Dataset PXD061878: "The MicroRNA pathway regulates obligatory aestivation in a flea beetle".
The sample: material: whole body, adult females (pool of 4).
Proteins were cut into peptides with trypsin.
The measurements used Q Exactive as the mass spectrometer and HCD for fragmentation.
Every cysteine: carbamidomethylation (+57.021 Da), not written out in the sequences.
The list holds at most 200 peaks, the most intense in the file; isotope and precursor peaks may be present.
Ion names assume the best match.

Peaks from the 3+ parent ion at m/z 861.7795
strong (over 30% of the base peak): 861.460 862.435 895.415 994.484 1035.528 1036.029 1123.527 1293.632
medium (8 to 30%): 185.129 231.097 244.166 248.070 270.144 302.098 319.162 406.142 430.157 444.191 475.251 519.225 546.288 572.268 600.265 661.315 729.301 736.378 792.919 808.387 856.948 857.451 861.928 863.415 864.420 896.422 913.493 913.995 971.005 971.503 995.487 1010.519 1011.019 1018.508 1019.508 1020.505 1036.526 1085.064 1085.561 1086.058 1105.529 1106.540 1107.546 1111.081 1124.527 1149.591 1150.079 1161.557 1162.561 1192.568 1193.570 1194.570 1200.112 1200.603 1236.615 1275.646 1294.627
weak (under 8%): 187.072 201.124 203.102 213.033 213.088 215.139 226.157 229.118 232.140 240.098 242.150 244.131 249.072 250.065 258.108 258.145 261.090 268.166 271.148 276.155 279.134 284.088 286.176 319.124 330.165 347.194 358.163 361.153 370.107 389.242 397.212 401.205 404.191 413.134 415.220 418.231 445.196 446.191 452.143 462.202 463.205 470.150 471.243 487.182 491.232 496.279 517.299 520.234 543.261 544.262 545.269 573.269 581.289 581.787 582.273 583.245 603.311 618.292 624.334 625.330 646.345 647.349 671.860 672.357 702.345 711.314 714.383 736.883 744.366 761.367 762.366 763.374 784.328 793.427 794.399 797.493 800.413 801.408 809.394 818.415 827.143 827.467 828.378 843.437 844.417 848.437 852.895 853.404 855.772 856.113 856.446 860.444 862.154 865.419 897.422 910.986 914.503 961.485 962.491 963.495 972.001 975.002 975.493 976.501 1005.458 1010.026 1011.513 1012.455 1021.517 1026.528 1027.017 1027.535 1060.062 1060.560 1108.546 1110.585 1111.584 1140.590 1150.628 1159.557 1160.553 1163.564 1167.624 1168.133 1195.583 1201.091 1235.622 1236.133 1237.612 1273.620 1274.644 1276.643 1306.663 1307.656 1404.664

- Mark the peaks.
  185.129 (b2) | 258.145 (y2-H2O) | 268.166 (b3-H2O) | 276.155 (y2) | 286.176 (b3) | 330.165 (y3-NH3) | 347.194 (y3) | 358.163 (internal EVE) | 397.212 (b4-H2O) | 401.205 (y4-NH3) | 415.220 (b4) | 418.231 (y4) | 496.279 (b5-H2O) | 603.311 (y6) | 671.860 (y13^2) | 672.357 (y13^2 M+1) | 736.378 (y14^2) | 736.883 (y14^2 M+1) | 792.919 (y15^2) | 793.427 (y15^2 M+1) | 800.413 (y22^3) | 848.437 (y16-NH3^2) | 855.772 (precursor-H2O^3) | 856.113 (precursor-H2O^3 M+1) | 856.446 (precursor-H2O^3 M+2) | 856.948 (y16^2) | 857.451 (y16^2 M+1) | 913.493 (y17^2) | 913.995 (y17^2 M+1) | 914.503 (y17^2 M+2) | 962.491 (y18-NH3^2) | 971.005 (y18^2) | 971.503 (y18^2 M+1) | 972.001 (y18^2 M+2) | 1026.528 (b19^2) | 1027.017 (y19-NH3^2) | 1035.528 (y19^2) | 1036.029 (y19^2 M+1) | 1036.526 (y19^2 M+2) | 1085.064 (y20^2) | 1085.561 (y20^2 M+1) | 1086.058 (y20^2 M+2) | 1140.590 (y21-H2O^2) | 1149.591 (y21^2) | 1200.112 (y22^2) | 1235.622 (y23^2) | 1236.133 (y23^2 M+1)

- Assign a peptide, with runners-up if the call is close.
    LATEVEDLQLEVDRANAIANAAEK [firm]